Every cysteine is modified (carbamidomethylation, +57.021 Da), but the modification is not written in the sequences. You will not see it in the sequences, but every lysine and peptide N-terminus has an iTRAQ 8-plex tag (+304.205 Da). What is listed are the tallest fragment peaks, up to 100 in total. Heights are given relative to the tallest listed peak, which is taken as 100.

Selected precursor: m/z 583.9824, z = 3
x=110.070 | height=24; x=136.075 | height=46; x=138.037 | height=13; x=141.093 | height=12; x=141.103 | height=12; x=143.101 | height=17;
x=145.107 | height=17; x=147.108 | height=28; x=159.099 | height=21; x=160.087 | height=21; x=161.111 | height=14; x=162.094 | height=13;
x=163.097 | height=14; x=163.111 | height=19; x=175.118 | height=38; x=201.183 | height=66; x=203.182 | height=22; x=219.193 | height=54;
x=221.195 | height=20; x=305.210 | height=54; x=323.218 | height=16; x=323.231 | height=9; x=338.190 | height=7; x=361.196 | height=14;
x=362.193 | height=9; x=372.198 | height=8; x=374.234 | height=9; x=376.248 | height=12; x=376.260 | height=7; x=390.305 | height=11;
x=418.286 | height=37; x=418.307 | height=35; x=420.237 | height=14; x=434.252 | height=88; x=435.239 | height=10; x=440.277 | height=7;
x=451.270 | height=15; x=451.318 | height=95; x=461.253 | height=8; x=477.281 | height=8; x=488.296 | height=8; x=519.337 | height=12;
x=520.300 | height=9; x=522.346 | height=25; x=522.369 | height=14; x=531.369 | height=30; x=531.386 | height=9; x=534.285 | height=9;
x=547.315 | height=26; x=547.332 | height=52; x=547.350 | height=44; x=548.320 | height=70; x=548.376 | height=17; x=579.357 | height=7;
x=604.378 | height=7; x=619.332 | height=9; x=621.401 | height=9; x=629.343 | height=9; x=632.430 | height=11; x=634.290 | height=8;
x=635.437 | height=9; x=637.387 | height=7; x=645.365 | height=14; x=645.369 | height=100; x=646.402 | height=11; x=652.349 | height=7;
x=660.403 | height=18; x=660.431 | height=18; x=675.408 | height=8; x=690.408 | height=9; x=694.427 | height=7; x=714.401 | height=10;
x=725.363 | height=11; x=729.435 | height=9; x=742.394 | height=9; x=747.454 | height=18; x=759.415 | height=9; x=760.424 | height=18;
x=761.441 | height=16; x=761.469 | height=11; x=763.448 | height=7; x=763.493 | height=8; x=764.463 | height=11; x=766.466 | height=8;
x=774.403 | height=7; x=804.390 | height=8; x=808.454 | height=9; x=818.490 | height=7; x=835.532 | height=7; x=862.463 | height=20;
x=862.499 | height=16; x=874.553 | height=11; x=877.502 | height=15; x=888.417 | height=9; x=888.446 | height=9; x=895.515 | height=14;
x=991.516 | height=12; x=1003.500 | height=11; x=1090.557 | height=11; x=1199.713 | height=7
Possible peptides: {"ELLSDENPPLYR": 0.99}
PTMs: only the fixed ones | Chemical formula: C71[13C]7H124N19[15N]O25 | Calculated monoisotopic mass: 1748.9252 Da | Precursor error: +0.1 ppm | Explained intensity: 32% | Cleavages seen: 10 of 11 | Species: Arachis hypogaea | Precursor neutral mass: 1748.925 Da
Fragment matches:
- 645.37: y5+
- 434.25: b1+
- 548.32: y4+
- 305.21: intact tag
- 547.33: b2+
- 136.08: immonium Y
- 175.12: y1+
- 747.45: b4+
- 660.43: b3+
- 862.50: b5+
- 451.27: y3+
- 519.34: a2+
- 991.52: b6+
- 1003.50: y8+
- 632.43: a3+
- 742.39: y6-NH3+
- 729.44: b4-H2O+
- 888.45: y7+
- 759.42: y6+

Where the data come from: In terms of species, the sample is from Arachis hypogaea. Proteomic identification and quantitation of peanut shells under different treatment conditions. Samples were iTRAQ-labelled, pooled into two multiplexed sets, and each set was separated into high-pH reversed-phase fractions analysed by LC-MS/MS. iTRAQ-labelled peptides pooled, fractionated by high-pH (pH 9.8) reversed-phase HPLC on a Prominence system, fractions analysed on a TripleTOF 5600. Sample details: run type: fraction series; material: shell; extract: high-pH reversed-phase peptide fraction; itraq channels: mixed treatment conditions. Peptides were generated by digestion with trypsin. Spectra were acquired on TripleTOF 5600.